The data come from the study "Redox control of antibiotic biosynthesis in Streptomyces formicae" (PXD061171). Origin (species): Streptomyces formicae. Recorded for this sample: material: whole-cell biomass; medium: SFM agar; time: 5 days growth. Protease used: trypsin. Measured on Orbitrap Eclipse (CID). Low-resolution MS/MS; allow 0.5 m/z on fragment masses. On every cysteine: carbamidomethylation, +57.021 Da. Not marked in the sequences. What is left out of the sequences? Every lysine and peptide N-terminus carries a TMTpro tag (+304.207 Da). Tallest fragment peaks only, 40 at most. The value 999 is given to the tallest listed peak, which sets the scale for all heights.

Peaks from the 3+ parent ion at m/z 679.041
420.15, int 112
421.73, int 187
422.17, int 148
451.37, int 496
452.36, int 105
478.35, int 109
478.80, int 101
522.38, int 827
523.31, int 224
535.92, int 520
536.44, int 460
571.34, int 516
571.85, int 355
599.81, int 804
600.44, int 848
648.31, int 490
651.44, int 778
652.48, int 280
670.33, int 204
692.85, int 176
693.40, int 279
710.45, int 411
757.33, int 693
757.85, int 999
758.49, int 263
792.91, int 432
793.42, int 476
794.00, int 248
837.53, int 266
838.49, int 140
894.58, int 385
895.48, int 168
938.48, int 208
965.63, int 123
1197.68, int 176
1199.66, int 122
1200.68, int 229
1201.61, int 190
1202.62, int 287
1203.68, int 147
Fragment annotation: 421.73 [b5++]; 451.37 [y1+]; 452.36 [y1+ isotope]; 478.35 [b6++]; 522.38 [y2+]; 523.31 [y2+ isotope]; 535.92 [b7++]; 571.34 [b8++]; 599.81 [b9++]; 651.44 [y3+]; 652.48 [y3+ isotope]; 692.85 [b10++]; 757.85 [b11++]; 792.91 [b12++]; 837.53 [y4+]; 838.49 [y4+ isotope]; 894.58 [y5+]; 895.48 [y5+ isotope]; 965.63 [y6+]
Possible sequences: {"TVHEALDAGWEAK": 0.99}
PTMs: only the fixed ones | Elemental formula: C79[13C]14H145N19[15N]4O27 | Theoretical neutral mass: 2034.1031 Da | Share of listed intensity explained: 54% | Cleavages seen: 8 of 12 | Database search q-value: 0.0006 | Measured neutral mass: 2034.101 Da | Residues the ladder does not order: T1-A5